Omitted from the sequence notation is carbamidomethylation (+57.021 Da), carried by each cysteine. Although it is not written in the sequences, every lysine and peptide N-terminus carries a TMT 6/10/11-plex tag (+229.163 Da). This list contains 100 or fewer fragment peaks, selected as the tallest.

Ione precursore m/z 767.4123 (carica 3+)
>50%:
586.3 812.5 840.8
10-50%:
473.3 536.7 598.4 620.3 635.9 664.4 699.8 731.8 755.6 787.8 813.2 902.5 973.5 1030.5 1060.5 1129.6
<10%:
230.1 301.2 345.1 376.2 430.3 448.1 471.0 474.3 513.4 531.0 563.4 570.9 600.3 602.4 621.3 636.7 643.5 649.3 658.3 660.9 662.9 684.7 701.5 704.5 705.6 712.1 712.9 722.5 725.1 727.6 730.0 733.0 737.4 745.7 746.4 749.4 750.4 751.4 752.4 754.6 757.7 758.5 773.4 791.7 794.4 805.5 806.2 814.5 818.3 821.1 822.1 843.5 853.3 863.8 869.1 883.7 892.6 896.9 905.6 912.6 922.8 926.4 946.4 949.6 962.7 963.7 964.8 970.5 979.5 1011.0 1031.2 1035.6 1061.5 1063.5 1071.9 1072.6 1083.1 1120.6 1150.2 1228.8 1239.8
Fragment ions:
563.4 → y5
773.4 → y7
902.5 → y8
973.5 → y9
1030.5 → y10
1129.6 → y11
301.2 → b1
812.5 → b6
1072.6 → b8
536.7 → b8 2+
586.3 → b9 2+
635.9 → b10 2+
664.4 → b11 2+
699.8 → b12 2+
813.2 → b14 2+
970.5 → b17 2+
658.3 → y6-H2O
794.4 → b6-H2O
755.6 → b13-H2O 2+
Candidate: AVGMHSFLVVGAEPLDSSVR
Match confidence: confident, 99%
Formula: C99[13C]4H167N26[15N]O30S
Cleavages seen: 11 of 19
Protein match: Haloacid dehalogenase-like hydrolase domain-containing protein 3 (Hdhd3, A6J7V3)

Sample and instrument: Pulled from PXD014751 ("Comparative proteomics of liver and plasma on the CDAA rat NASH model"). The sample analysed here came from Rattus norvegicus. Rats were fed a choline-deficient L-amino acid-defined (CDAA) diet with cholesterol to induce NASH or a choline-supplemented (CSAA) control diet, and liver and plasma were profiled by TMT proteomics at 12 weeks to find fibrosis-predictive plasma biomarkers. Healthy and diseased animals were distributed equally across TMT plexes, and the results were integrated with liver RNA-Seq and histology. Enzyme: trypsin. The peptide ions were fragmented by CID; the mass spectrometer was Orbitrap Fusion Lumos. The fragment scans are low resolution (about ±0.5 m/z).